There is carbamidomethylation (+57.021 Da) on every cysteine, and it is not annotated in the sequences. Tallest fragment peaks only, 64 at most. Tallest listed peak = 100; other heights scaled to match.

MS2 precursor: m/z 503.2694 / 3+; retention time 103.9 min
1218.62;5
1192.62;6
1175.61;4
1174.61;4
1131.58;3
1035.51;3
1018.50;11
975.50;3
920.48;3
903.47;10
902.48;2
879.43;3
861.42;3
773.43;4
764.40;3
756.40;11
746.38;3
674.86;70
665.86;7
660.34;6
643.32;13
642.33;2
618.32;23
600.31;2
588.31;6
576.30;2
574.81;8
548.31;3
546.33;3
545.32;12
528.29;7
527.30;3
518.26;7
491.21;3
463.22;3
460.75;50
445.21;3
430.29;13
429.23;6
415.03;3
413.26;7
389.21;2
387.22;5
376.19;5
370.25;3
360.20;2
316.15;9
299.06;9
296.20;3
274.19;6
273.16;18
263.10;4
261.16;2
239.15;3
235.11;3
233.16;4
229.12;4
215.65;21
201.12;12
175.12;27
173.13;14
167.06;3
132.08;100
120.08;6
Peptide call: [Dimethyl]-MLSLDFLDDVRR
Confidence in the match: 90%
Modified residues: dimethylation on the N-terminus | Calculated mass: 1506.7864 Da | Matched intensity: 87% | Cleavages seen: 10 of 11 | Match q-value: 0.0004 | Observed mass: 1506.786 Da
Marked peaks:
1218.62;5 (y10-17)
1192.62;6 (none)
1175.61;4 (none)
1174.61;4 (none)
1131.58;3 (y9-17)
1035.51;3 (y8)
1018.50;11 (y8-17)
975.50;3 (none)
920.48;3 (none)
903.47;10 (y7-17)
902.48;2 (y7-18)
879.43;3 (none)
861.42;3 (none)
773.43;4 (y6)
764.40;3 (none)
756.40;11 (y6-17)
746.38;3 (none)
674.86;70 (y11^2+)
665.86;7 (y11-18^2+)
660.34;6 (y5)
643.32;13 (y5-17)
642.33;2 (y5-18)
618.32;23 (y10^2+)
600.31;2 (none)
588.31;6 (b5)
576.30;2 (none)
574.81;8 (y9^2+)
548.31;3 (none)
546.33;3 (none)
545.32;12 (y4)
528.29;7 (y4-17)
527.30;3 (y4-18)
518.26;7 (y8^2+)
491.21;3 (internal DFLD)
463.22;3 (internal SLDF)
460.75;50 (y7^2+)
445.21;3 (none)
430.29;13 (y3)
429.23;6 (internal LSLD)
415.03;3 (none)
413.26;7 (y3-17)
389.21;2 (none)
387.22;5 (y6^2+)
376.19;5 (internal LDF)
370.25;3 (none)
360.20;2 (b3)
316.15;9 (internal SLD)
299.06;9 (none)
296.20;3 (none)
274.19;6 (none)
273.16;18 (b2)
263.10;4 (internal DF)
261.16;2 (internal FL)
239.15;3 (none)
235.11;3 (internal DF-28)
233.16;4 (internal FL-28)
229.12;4 (internal LD)
215.65;21 (y3^2+)
201.12;12 (internal LS)
175.12;27 (y1)
173.13;14 (internal LS-28)
167.06;3 (none)
132.08;100 (a1)
120.08;6 (F immonium)

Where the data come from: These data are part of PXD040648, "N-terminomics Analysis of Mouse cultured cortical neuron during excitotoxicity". The sample derives from Mus musculus. Sample details: strain: C57BL/6; material: primary cortical neurons (embryonic, 7 days in vitro); medium: neurobasal medium with B27; extract: N-terminal peptide enrichment (TAILS); fraction: fraction 2. Enzyme used for proteolysis: trypsin. Fragmentation: HCD; instrument: LTQ Orbitrap.